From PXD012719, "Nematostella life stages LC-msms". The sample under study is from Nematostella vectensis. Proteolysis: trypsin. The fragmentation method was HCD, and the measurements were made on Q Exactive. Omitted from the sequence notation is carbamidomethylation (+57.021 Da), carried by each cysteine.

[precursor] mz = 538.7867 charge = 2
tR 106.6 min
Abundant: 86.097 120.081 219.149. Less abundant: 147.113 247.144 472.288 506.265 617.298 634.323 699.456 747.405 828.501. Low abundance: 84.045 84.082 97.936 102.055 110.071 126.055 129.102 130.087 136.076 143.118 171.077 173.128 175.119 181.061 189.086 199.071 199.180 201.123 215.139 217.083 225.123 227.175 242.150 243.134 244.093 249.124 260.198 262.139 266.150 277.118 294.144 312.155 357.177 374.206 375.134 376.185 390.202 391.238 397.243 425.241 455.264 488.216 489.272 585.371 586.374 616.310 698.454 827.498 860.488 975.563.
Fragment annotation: 147.11 = y1 +K | 260.20 = y2 +L | 391.24 = y3 +M | 506.27 = y4 +D | 634.32 = y5 +Q | 747.41 = y6 +L | 374.21 = y6^2 | 860.49 = y7 +L | 217.08 = b2 +ES | 129.10 = y1-18 | 130.09 = y1-17 | 616.31 = y5-18 | 617.30 = y5-17 | 199.07 = b2-18 | 312.16 = b3-18 | 425.24 = b4-18 | 102.06 = a1 | 189.09 = a2 | 173.13 = internal SL-28 | 199.18 = internal LL-28 | 201.12 = internal SL | 227.18 = internal LL | 242.15 = internal LQ | 244.09 = internal QD | 357.18 = internal LQD | 375.13 = internal QDM | 488.22 = internal LQDM | 84.05 = imm. E-18 | 84.08 = imm. K-17 | 86.10 = imm. L/I
Peptide call: ESLLQDMLK
Confidence: secure
Runners-up: none
PTMs: none
Share of listed intensity explained: 57%
Bond coverage: 7 of 8
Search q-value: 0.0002
Protein match: Eukaryotic translation initiation factor 3 subunit A (v1g190699, A7SK48)
Protein's organism: Nematostella vectensis
Order not shown by the fragments: E1-S2
Apparently also in the isolation window: VFELIPSLR (2+), giving 175.12 = y1 | 247.14 = b2 | 376.19 = b3 | 472.29 = y4 | 489.27 = b4 | 585.37 = y5 | 698.45 = y6 | 827.50 = y7